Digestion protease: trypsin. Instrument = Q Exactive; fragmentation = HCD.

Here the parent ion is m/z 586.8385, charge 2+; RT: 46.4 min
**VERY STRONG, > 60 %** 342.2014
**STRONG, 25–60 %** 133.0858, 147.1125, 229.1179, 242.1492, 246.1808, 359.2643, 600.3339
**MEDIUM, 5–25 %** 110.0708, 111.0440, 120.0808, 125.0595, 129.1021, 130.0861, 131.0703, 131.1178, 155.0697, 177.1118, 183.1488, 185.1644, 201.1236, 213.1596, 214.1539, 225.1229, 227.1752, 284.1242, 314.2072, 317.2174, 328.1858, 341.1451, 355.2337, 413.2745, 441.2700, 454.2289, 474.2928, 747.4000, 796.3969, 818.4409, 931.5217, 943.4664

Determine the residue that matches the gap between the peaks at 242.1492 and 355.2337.
Observed difference: 113.0845. Matching residue: leucine or isoleucine (L/I). Residue mass: 113.0841.

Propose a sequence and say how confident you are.
LQIAFPGEGIK
P(correct): 99%

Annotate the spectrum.
147.11 is y1, 317.22 is y3, 600.33 is y6, 747.40 is y7, 818.44 is y8, 931.52 is y9, 242.15 is b2, 355.23 is b3, 129.10 is y1-H2O, 130.09 is y1-NH3, 225.12 is b2-NH3, 214.15 is a2, 284.12 is internal PGE, 341.15 is internal PGEG, 454.23 is internal PGEGI, 120.08 is imm. F

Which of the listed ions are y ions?
y1, y3, y6, y7, y8 and y9.

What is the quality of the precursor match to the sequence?
Compared with the calculated m/z (586.8373), the error amounts to +2.0 ppm.

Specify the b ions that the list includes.
b2 and b3.